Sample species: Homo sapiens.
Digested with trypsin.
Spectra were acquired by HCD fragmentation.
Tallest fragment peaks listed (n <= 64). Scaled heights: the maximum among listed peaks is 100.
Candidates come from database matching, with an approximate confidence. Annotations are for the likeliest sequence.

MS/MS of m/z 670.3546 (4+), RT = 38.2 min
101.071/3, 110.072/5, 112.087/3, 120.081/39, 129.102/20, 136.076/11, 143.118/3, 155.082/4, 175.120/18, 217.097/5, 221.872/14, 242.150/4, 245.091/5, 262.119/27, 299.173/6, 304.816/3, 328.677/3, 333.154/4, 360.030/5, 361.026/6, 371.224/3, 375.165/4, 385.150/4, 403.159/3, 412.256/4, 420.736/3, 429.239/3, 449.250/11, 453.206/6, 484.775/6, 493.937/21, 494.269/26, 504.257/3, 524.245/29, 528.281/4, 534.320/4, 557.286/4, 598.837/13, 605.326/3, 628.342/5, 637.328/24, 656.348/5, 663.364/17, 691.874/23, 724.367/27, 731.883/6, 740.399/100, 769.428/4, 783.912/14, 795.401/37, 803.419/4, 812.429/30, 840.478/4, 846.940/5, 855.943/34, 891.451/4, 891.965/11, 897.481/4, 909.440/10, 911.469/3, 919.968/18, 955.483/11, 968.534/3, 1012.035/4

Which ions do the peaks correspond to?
{"175.120": "y1 +R", "628.342": "y6", "534.320": "y10(2+)", "598.837": "y11(2+) +E", "663.364": "y12(2+) +E", "691.874": "y13(2+) +G", "740.399": "y14(2+) +P", "493.937": "y14(3+)", "783.912": "y15(2+) +S", "812.429": "y16(2+) +G", "919.968": "y19(2+) +GAS", "955.483": "y20(2+) +A", "637.328": "y20(3+)", "1012.035": "y21(2+) +L", "557.286": "b4", "656.348": "b5 +V", "328.677": "b5(2+)", "769.428": "b6 +L", "840.478": "b7 +A", "420.736": "b7(2+)", "897.481": "b8 +G", "449.250": "b8(2+)", "968.534": "b9 +A", "484.775": "b9(2+)", "528.281": "b10(2+) +S", "855.943": "b17(2+)", "891.451": "b18(2+) +A", "731.883": "y14-17(2+)", "803.419": "y16-18(2+)", "846.940": "y17-18(2+)", "911.469": "y19-17(2+)", "120.081": "b2-18(2+)", "155.082": "int(PG)", "242.150": "int(LAG)", "101.071": "immonium Q", "110.072": "immonium H", "112.087": "immonium R-17", "136.076": "immonium Y", "494.269": "y14(3+) isotope"}

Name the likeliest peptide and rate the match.
* KQHYVLAGASGSPGEEVAIRPSTAPR	99%

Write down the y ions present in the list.
y1, y6, y10, y11, y12, y13, y14, y15, y16, y19, y20 and y21.